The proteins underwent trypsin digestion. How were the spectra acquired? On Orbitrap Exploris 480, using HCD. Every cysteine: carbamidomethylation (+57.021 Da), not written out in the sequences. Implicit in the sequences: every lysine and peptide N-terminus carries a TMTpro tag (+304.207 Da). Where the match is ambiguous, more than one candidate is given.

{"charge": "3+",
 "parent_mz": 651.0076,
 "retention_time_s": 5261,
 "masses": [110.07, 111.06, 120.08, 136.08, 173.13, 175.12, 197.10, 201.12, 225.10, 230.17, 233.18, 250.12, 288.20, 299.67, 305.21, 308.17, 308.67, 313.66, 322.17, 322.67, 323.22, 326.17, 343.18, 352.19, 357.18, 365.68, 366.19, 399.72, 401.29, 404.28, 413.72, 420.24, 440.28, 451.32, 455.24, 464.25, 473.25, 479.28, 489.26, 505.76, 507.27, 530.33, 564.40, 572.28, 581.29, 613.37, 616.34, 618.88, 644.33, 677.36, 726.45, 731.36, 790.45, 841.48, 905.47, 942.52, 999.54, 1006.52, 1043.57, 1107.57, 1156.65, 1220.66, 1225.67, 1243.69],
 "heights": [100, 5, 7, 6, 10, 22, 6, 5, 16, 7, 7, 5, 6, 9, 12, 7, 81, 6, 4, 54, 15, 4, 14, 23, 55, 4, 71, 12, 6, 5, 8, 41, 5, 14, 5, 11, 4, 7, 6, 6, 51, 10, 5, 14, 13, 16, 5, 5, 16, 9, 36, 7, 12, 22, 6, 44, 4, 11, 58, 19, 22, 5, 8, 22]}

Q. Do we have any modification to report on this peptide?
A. Yes, it bears deamidation on N8 and oxidation on M10.

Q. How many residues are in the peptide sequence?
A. It has 14 residues.

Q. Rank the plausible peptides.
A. DSHSLTTN(deam)IM(ox)EILR
Confidence: high, 99%

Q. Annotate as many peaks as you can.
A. 110.07 is immonium H | 173.13 is int(SL-CO) | 175.12 is y1 | 197.10 is int(SH-CO) | 201.12 is int(SL) | 225.10 is int(SH) | 288.20 is y2 | 305.21 is whole tag | 313.66 is b3-H2O++ | 322.67 is b3++ | 357.18 is b4-H2O++ | 366.19 is b4++ | 401.29 is y3 | 413.72 is b5-H2O++ | 420.24 is b1 | 464.25 is b6-H2O++ | 473.25 is b6++ | 479.28 is a2 | 489.26 is b2-H2O | 507.27 is b2 | 530.33 is y4 | 572.28 is b8-H2O++ | 581.29 is b8++ | 613.37 is y5-CH4SO | 616.34 is a3 | 644.33 is b3 | 677.36 is y5 | 726.45 is y6-CH4SO | 731.36 is b4 | 790.45 is y6 | 841.48 is y7-CH4SO | 905.47 is y7 | 942.52 is y8-CH4SO | 1006.52 is y8 | 1043.57 is y9-CH4SO | 1107.57 is y9 | 1156.65 is y10-CH4SO | 1220.66 is y10 | 1243.69 is y11-CH4SO